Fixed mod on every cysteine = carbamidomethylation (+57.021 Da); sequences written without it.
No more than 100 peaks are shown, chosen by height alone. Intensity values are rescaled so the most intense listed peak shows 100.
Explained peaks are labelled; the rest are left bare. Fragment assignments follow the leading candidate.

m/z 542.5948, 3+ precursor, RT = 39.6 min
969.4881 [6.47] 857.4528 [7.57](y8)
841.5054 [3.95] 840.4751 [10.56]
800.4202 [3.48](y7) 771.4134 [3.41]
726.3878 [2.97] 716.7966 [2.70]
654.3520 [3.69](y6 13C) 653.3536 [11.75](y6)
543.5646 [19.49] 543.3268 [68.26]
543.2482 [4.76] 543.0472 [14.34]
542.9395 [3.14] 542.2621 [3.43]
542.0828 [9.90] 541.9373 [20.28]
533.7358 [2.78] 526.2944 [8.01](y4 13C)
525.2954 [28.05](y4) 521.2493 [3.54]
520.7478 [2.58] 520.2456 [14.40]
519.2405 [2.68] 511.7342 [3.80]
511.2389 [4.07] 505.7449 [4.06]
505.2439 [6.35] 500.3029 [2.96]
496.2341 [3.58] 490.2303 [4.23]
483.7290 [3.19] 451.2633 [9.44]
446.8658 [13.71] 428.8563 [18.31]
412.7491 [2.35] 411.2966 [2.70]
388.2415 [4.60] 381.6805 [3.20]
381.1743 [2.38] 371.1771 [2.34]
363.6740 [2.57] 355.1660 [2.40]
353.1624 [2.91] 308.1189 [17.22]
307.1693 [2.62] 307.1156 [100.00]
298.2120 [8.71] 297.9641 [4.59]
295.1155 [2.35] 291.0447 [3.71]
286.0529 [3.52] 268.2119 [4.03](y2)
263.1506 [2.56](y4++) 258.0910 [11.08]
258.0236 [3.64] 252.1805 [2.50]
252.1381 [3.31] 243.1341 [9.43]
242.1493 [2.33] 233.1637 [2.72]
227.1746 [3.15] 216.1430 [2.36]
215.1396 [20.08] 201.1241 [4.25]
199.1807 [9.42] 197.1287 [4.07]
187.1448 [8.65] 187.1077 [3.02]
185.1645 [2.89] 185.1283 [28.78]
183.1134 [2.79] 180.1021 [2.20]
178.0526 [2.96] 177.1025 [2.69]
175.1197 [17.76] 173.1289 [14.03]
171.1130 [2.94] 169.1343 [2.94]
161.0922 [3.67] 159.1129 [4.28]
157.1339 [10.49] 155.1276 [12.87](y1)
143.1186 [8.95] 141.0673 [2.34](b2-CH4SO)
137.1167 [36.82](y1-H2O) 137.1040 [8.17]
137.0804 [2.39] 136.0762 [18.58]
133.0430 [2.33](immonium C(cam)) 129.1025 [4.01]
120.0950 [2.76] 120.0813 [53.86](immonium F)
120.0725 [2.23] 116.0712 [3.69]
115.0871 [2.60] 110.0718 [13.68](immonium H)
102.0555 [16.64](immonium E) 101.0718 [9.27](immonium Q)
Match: M[Oxidation]GLGHEQGFGAPCLK[Label:13C(6)15N(2)], 65%; or something else, 35%

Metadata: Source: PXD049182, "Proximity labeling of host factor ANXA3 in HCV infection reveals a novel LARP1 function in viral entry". SILAC-labeled Huh7.5 cells, biotin labeling, streptavidin pull-down of mixed light/heavy lysates, SDS-PAGE and in-gel trypsin digestion; nanoAcquity C18 60 min gradient, Q Exactive DDA top15 HCD. Experimental condition: organism: Homo sapiens; hepatitis C virus; strain: Huh7.5; material: cell lysate streptavidin pull-down; extract: biotinylated proteins, streptavidin enrichment, in-gel trypsin digest. Proteins were cut into peptides with trypsin. Mass spectrometer: Q Exactive. Fragmentation method: HCD.